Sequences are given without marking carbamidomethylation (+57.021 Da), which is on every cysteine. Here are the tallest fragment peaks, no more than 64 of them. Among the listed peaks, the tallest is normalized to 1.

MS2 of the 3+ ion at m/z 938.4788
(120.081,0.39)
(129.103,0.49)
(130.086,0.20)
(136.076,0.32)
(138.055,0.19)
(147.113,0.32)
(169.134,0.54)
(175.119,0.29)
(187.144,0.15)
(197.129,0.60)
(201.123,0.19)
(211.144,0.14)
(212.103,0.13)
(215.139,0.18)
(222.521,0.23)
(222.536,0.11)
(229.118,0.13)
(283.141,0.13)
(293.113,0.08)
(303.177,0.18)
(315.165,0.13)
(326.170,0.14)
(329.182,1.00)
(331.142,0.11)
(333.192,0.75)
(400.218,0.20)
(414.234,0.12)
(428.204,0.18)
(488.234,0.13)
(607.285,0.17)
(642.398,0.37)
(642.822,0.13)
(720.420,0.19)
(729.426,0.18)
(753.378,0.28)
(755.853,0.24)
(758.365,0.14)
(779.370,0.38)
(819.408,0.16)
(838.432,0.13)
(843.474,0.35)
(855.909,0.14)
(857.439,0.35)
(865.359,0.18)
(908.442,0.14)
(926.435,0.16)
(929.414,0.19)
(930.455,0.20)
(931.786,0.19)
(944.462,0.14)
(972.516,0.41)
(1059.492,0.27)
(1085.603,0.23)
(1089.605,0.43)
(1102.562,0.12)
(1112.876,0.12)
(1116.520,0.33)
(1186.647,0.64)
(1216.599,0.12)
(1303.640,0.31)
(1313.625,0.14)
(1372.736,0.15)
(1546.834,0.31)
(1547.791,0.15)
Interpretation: KADVSEQVSN[Deamidated]GPVESVTLENSPLVWK [99%]
Mods: deamidation on N10
Formula: C123H197N31O44
Theoretical neutral mass: 2812.4131 Da
Mass error: +0.5 ppm
From protein: Striatin-4 (STRN4, Q9NRL3)
Species: Homo sapiens
Residues whose order the peaks leave open: K1-D3, S5-Q7, V13-E14, S15-V16, P22-V24
What each peak is:
(120.081,0.39) <unknown>
(129.103,0.49) <y1-H2O>
(130.086,0.20) <y1-NH3>
(136.076,0.32) <unknown>
(138.055,0.19) <unknown>
(147.113,0.32) <y1>
(169.134,0.54) <unknown>
(175.119,0.29) <unknown>
(187.144,0.15) <unknown>
(197.129,0.60) <unknown>
(201.123,0.19) <unknown>
(211.144,0.14) <unknown>
(212.103,0.13) <unknown>
(215.139,0.18) <unknown>
(222.521,0.23) <unknown>
(222.536,0.11) <unknown>
(229.118,0.13) <unknown>
(283.141,0.13) <unknown>
(293.113,0.08) <unknown>
(303.177,0.18) <unknown>
(315.165,0.13) <b3>
(326.170,0.14) <PVE internal>
(329.182,1.00) <unknown>
(331.142,0.11) <unknown>
(333.192,0.75) <y2>
(400.218,0.20) <unknown>
(414.234,0.12) <b4>
(428.204,0.18) <unknown>
(488.234,0.13) <unknown>
(607.285,0.17) <b12++>
(642.398,0.37) <y5>
(642.822,0.13) <unknown>
(720.420,0.19) <unknown>
(729.426,0.18) <y6>
(753.378,0.28) <unknown>
(755.853,0.24) <b15-H2O++>
(758.365,0.14) <b7>
(779.370,0.38) <unknown>
(819.408,0.16) <unknown>
(838.432,0.13) <unknown>
(843.474,0.35) <y7>
(855.909,0.14) <b17-H2O++>
(857.439,0.35) <b8>
(865.359,0.18) <unknown>
(908.442,0.14) <unknown>
(926.435,0.16) <unknown>
(929.414,0.19) <unknown>
(930.455,0.20) <unknown>
(931.786,0.19) <unknown>
(944.462,0.14) <b9>
(972.516,0.41) <y8>
(1059.492,0.27) <b10>
(1085.603,0.23) <y9>
(1089.605,0.43) <unknown>
(1102.562,0.12) <unknown>
(1112.876,0.12) <unknown>
(1116.520,0.33) <b11>
(1186.647,0.64) <y10>
(1216.599,0.12) <unknown>
(1303.640,0.31) <unknown>
(1313.625,0.14) <unknown>
(1372.736,0.15) <y12>
(1546.834,0.31) <unknown>
(1547.791,0.15) <unknown>

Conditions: Sample: Homo sapiens. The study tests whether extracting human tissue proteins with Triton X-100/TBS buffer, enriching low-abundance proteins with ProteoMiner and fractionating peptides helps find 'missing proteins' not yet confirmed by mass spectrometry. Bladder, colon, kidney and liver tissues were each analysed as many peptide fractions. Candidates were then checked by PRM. Sample details: material: bladder tissue; method: LC-MS/MS, Q Exactive HF. The proteins underwent trypsin digestion. Frag. method: HCD.